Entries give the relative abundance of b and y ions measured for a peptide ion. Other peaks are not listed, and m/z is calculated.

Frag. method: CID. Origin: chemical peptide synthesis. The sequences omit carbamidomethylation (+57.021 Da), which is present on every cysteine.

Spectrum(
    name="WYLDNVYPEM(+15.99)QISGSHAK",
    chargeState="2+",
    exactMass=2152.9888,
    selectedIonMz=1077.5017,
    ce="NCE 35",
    mzs=[350.1499, 355.2088, 442.2408, 463.2340, 499.2623, 578.2609, 586.2944, 600.7875, 682.3192, 699.3784, 731.8534, 788.8749, 791.3723, 827.4370, 902.9304, 954.4356, 974.4724, 984.4620, 1004.4489, 1051.4884, 1103.5150, 1200.5677, 1363.6311, 1455.6249, 1462.6995, 1568.7090, 1576.7424],
    intensities=[4, 3, 3, 2, 5, 9, 11, 3, 7, 7, 2, 11, 16, 5, 2, 23, 7, 4, 7, 5, 2, 100, 41, 2, 2, 2, 7],
    assignment=["b2", "y3", "y4", "b3", "y5", "b4", "y6", "y11²⁺", "y12²⁺", "y7", "y13²⁺", "y14²⁺", "b6", "y8", "y16²⁺", "b7", "y9", "y17²⁺", "b17²⁺", "b8", "y10", "y11", "y12", "b11", "y13", "b12", "y14"]
)

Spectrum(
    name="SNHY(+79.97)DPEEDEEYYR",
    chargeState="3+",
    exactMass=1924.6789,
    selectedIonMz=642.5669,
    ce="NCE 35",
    mzs=[315.6477, 338.1823, 339.1411, 349.1025, 380.1690, 397.6289, 437.6825, 462.1502, 501.2456, 502.2038, 526.6715, 566.7251, 582.1708, 584.1849, 615.2515, 630.2882, 648.7062, 697.1978, 713.2275, 759.3308, 794.2505, 794.7592, 874.3577, 876.2909, 923.2931, 1003.4003, 1052.3357, 1167.3627],
    intensities=[2, 28, 7, 2, 2, 6, 7, 47, 46, 31, 47, 6, 6, 58, 41, 100, 6, 34, 48, 21, 4, 21, 34, 26, 30, 16, 15, 4],
    assignment=["y4²⁺", "y2", "b3", "b5²⁺", "y5²⁺", "b6²⁺", "y6²⁺", "b7²⁺", "y3", "y7²⁺", "b8²⁺", "y8²⁺", "b4", "b9²⁺", "y9²⁺", "y4", "b10²⁺", "b5", "b11²⁺", "y5", "b6", "b12²⁺", "y6", "b13²⁺", "b7", "y7", "b8", "b9"]
)

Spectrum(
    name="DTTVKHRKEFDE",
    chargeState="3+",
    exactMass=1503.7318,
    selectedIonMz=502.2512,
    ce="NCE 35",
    mzs=[148.0604, 217.0819, 263.0874, 341.6796, 410.1558, 412.2009, 417.1980, 419.7301, 480.7303, 483.7776, 539.1984, 545.2930, 548.2989, 594.3120, 621.8331, 644.8359, 679.3466, 695.3597, 960.4534],
    intensities=[3, 4, 3, 2, 5, 4, 4, 6, 20, 34, 4, 17, 3, 24, 18, 100, 62, 1, 1],
    assignment=["y1", "b2", "y2", "b6²⁺", "y3", "y6²⁺", "b4", "b7²⁺", "y7²⁺", "b8²⁺", "y4", "b5", "b9²⁺", "y9²⁺", "b10²⁺", "y10²⁺", "b11²⁺", "y11²⁺", "y7"]
)

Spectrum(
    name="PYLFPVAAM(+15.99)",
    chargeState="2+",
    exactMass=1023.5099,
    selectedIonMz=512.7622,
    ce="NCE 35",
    mzs=[166.0532, 237.0903, 261.1234, 308.1275, 374.2074, 407.1959, 504.2487, 521.2758, 618.3286, 651.3171, 717.3970, 764.4011, 788.4341, 859.4713],
    intensities=[23, 42, 6, 33, 21, 8, 100, 36, 7, 11, 53, 2, 76, 41],
    assignment=["y1", "y2", "b2", "y3", "b3", "y4", "y5", "b4", "b5", "y6", "b6", "y7", "b7", "b8"]
)

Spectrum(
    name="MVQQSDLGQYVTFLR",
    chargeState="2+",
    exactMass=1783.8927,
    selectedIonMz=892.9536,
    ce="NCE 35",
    mzs=[288.2030, 359.1747, 435.2714, 487.2333, 492.2691, 536.3191, 574.2654, 635.3875, 649.8406, 689.2923, 713.8699, 777.8992, 798.4509, 802.3763, 827.4334, 859.3978, 926.5094, 983.5309, 987.4564, 1096.6150, 1150.5198, 1211.6418, 1249.5881, 1298.6740, 1350.6359, 1426.7325, 1497.7042, 1554.7911, 1610.7883],
    intensities=[7, 9, 22, 7, 2, 82, 8, 32, 1, 16, 4, 44, 51, 35, 4, 11, 20, 100, 23, 30, 18, 33, 50, 39, 15, 20, 11, 3, 10],
    assignment=["y2", "b3", "y3", "b4", "y8²⁺", "y4", "b5", "y5", "y11²⁺", "b6", "y12²⁺", "y13²⁺", "y6", "b7", "y14²⁺", "b8", "y7", "y8", "b9", "y9", "b10", "y10", "b11", "y11", "b12", "y12", "b13", "y13", "b14"]
)

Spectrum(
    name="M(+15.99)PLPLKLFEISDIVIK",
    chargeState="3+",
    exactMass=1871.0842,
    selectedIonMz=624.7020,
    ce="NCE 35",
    mzs=[260.1969, 348.7093, 359.2653, 394.2498, 405.2513, 458.7711, 472.3493, 478.7855, 532.3054, 543.3068, 568.3163, 587.3763, 588.8474, 599.8489, 643.3649, 674.4083, 696.4113, 700.8784, 757.4203, 757.9633, 787.4924, 806.9546, 809.4954, 814.5053, 863.0317, 916.5350, 956.5638, 1063.6034, 1085.6063],
    intensities=[11, 1, 12, 3, 14, 2, 7, 28, 28, 100, 2, 43, 14, 55, 31, 74, 16, 7, 15, 20, 53, 28, 35, 1, 40, 21, 5, 9, 6],
    assignment=["y2", "b6²⁺", "y3", "y7²⁺", "b7²⁺", "y8²⁺", "y4", "b8²⁺", "y9²⁺", "b9²⁺", "b5", "y5", "y10²⁺", "b10²⁺", "b11²⁺", "y6", "b6", "b12²⁺", "b13²⁺", "y13²⁺", "y7", "b14²⁺", "b7", "y14²⁺", "y15²⁺", "y8", "b8", "y9", "b9"]
)

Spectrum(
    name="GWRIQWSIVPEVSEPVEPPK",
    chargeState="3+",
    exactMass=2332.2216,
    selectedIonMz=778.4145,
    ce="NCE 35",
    mzs=[244.1080, 341.2183, 400.2092, 470.2609, 491.2662, 514.2772, 555.7875, 563.8115, 569.3293, 604.3139, 612.3378, 641.3518, 653.8481, 666.3821, 676.8591, 710.3901, 726.3933, 753.9061, 769.9094, 795.4247, 827.4311, 834.4307, 882.4567, 914.4631, 932.4912, 967.5171, 981.5251, 997.0125, 1027.5472, 1045.5389, 1094.0653, 1110.5677, 1126.6156, 1207.6205, 1306.6890],
    intensities=[2, 18, 2, 4, 2, 9, 3, 40, 1, 100, 2, 3, 13, 18, 5, 2, 21, 3, 15, 8, 3, 16, 16, 4, 9, 2, 7, 61, 10, 1, 1, 2, 44, 41, 1],
    assignment=["b2", "y3", "b3", "y4", "y9²⁺", "b8²⁺", "y10²⁺", "b9²⁺", "y5", "y11²⁺", "b10²⁺", "b5", "y12²⁺", "y6", "b11²⁺", "y13²⁺", "b12²⁺", "y14²⁺", "b13²⁺", "y7", "b6", "b14²⁺", "y8", "b7", "b16²⁺", "y17²⁺", "y9", "b17²⁺", "b8", "b18²⁺", "b19²⁺", "y10", "b9", "y11", "y12"]
)

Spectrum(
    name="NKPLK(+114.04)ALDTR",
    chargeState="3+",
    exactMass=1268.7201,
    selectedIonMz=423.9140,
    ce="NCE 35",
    mzs=[138.5870, 170.6026, 175.1190, 227.1446, 243.1452, 252.6425, 276.1666, 288.1610, 340.1979, 348.2136, 383.7321, 391.1936, 409.2299, 440.2742, 453.2820, 465.7720, 497.7876, 504.2776, 514.2984, 548.3115, 575.3148, 578.3458, 695.4199, 766.4570],
    intensities=[1, 2, 6, 7, 24, 7, 92, 5, 11, 41, 41, 87, 49, 38, 24, 5, 71, 74, 100, 10, 67, 44, 4, 3],
    assignment=["y2²⁺", "b3²⁺", "y1", "b4²⁺", "b2", "y4²⁺", "y2", "y5²⁺", "b3", "b5²⁺", "b6²⁺", "y3", "y6²⁺", "b7²⁺", "b4", "y7²⁺", "b8²⁺", "y4", "y8²⁺", "b9²⁺", "y5", "y9²⁺", "b5", "b6"]
)

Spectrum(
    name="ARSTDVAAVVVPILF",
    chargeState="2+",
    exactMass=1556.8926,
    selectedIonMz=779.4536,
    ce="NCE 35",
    mzs=[279.1703, 436.2352, 485.7694, 489.3072, 531.2521, 535.3036, 583.8300, 588.3755, 630.3206, 687.4440, 696.9141, 701.3577, 743.9351, 772.3948, 857.5495, 871.4632, 928.5866, 970.5316, 1027.6550, 1069.6000, 1279.7368],
    intensities=[5, 2, 11, 58, 3, 4, 5, 29, 7, 20, 37, 3, 6, 4, 3, 23, 9, 39, 1, 100, 6],
    assignment=["y2", "b9²⁺", "b10²⁺", "y4", "b5", "b11²⁺", "b12²⁺", "y5", "b6", "y6", "b14²⁺", "b7", "y14²⁺", "b8", "y8", "b9", "y9", "b10", "y10", "b11", "b13"]
)

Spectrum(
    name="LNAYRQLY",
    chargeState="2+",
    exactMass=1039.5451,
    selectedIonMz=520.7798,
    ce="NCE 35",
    mzs=[182.0812, 228.1343, 295.1652, 299.1714, 373.7008, 407.2163, 423.2238, 430.2429, 462.2347, 464.2378, 579.3250, 618.3358, 742.3882, 746.3944, 813.4254, 859.4785, 927.4683],
    intensities=[50, 45, 15, 22, 12, 32, 5, 70, 4, 8, 29, 9, 47, 28, 100, 87, 10],
    assignment=["y1", "b2", "y2", "b3", "b6²⁺", "y6²⁺", "y3", "b7²⁺", "b4", "y7²⁺", "y4", "b5", "y5", "b6", "y6", "b7", "y7"]
)